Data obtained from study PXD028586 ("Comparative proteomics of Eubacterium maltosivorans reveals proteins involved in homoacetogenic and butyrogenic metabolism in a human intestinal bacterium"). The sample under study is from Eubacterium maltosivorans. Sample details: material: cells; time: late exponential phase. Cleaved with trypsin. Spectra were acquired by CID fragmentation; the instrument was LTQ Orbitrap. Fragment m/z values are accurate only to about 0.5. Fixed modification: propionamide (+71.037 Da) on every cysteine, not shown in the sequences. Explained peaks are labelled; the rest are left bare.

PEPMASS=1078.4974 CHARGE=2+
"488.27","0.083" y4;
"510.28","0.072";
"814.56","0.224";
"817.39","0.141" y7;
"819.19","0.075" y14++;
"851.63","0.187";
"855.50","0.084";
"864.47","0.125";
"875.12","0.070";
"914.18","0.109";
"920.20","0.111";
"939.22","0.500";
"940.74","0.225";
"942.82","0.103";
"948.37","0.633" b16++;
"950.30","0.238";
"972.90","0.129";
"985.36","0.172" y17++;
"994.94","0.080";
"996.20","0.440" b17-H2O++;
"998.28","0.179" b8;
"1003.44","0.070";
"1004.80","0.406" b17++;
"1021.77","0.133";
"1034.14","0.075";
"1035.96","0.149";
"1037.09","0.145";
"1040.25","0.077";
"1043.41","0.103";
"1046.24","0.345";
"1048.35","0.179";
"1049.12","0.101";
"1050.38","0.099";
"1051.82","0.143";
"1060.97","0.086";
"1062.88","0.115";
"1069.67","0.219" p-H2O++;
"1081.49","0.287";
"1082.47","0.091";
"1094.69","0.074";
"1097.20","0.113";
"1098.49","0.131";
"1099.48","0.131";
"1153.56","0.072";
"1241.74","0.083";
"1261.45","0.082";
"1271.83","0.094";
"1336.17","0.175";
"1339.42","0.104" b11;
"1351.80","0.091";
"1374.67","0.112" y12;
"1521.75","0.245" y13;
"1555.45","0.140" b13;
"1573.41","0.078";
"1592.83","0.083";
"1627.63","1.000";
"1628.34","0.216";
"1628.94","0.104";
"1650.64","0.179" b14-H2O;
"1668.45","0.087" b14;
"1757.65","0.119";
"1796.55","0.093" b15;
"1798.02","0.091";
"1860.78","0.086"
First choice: WFGEDM[+15.9949]TDNINSEIKVIE [99%]
Modified residues: oxidation on M6
Chemical formula: C94H142N22O34S
Calculated monoisotopic mass: 2154.9780 Da
Mass error: +1.1 ppm
Explained intensity: 31%
Bond coverage: 11 of 17
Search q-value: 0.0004
From protein: Amino acid ABC transporter substrate-binding protein (CPZ25_001720, A0A4P9C3Y4)
Species: Eubacterium maltosivorans
Residues whose order the peaks leave open: F2-E4, T7-D8, N9-N11, S12-E13